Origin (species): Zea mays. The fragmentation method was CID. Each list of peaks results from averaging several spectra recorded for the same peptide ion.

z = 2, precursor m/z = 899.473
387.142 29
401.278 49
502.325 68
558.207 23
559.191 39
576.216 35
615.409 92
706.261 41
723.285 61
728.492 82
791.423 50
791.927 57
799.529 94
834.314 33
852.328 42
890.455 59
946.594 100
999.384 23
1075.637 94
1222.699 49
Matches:
  SETSGNFEFALLTILR: confident
Monoisotopic mass: 1796.9309 Da; Intensity explained: 100%; Residues the ladder does not order: S1-E2, T3-N6, I14-R16
Matched peaks: 387.142 b(4)-H2O, 401.278 y(3), 502.325 y(4), 558.207 b(6)-H2O, 559.191 b(6)-NH3, 576.216 b(6), 615.409 y(5), 706.261 b(7)-NH3, 723.285 b(7), 728.492 y(6), 791.423 y(14) 2+, 791.927 y(14) 2+ isotope, 799.529 y(7), 834.314 b(8)-H2O, 852.328 b(8), 890.455 precursor-H2O 2+, 946.594 y(8), 999.384 b(9), 1075.637 y(9), 1222.699 y(10)